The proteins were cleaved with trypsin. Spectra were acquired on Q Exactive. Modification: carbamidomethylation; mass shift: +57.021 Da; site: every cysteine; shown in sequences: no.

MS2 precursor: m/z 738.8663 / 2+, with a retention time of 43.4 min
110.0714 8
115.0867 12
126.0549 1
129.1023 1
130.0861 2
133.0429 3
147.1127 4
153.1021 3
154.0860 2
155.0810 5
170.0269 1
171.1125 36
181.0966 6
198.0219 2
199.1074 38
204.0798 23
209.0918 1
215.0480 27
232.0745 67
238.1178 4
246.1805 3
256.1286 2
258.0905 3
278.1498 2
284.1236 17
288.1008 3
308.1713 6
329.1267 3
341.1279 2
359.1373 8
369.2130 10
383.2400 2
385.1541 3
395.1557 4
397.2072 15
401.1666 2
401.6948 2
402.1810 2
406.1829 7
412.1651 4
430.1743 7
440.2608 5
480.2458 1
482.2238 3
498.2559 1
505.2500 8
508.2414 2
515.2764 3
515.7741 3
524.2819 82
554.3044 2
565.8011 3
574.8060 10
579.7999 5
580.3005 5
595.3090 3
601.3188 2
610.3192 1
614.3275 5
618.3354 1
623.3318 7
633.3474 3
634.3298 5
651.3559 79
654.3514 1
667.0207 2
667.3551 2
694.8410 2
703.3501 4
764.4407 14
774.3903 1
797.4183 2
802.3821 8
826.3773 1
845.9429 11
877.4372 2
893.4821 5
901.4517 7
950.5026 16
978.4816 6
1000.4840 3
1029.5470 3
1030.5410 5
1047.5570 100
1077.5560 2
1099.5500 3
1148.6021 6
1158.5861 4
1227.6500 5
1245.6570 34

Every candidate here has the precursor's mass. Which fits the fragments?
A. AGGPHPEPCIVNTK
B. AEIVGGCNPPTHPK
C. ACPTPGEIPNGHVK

Answer: C, ACPTPGEIPNGHVK.

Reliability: almost certain
Fragment ions: 147.1127 y1 +K | 246.1805 y2 +V | 383.2400 y3 +H | 440.2608 y4 +G | 554.3044 y5 +N | 651.3559 y6 +P | 764.4407 y7 +I | 893.4821 y8 +E | 950.5026 y9 +G | 1047.5570 y10 +P | 524.2819 y10²⁺ | 1148.6021 y11 +T | 574.8060 y11²⁺ | 1245.6570 y12 +P | 623.3318 y12²⁺ | 703.3501 y13²⁺ +C | 232.0745 b2 +AC | 329.1267 b3 +P | 430.1743 b4 +T | 826.3773 b8 | 129.1023 y1-H2O | 130.0861 y1-NH3 | 634.3298 y6-NH3 | 1029.5470 y10-H2O | 515.2764 y10-H2O²⁺ | 515.7741 y10-NH3²⁺ | 565.8011 y11-H2O²⁺ | 1227.6500 y12-H2O | 614.3275 y12-H2O²⁺ | 412.1651 b4-H2O | 204.0798 a2 | 402.1810 a4 | 155.0810 int(PG) | 171.1125 int(PT-CO) | 181.0966 int(PT-H2O) | 199.1074 int(PT) | 238.1178 int(TPG-H2O) | 256.1286 int(TPG) | 258.0905 int(CP) | 284.1236 int(PGE) | 341.1279 int(CPT-H2O) | 359.1373 int(CPT) | 397.2072 int(PGEI) | 406.1829 int(PNGH) | 482.2238 int(PTPGE) | 505.2500 int(PNGHV) | 595.3090 int(PTPGEI) | 110.0714 immonium H | 133.0429 immonium C(cam)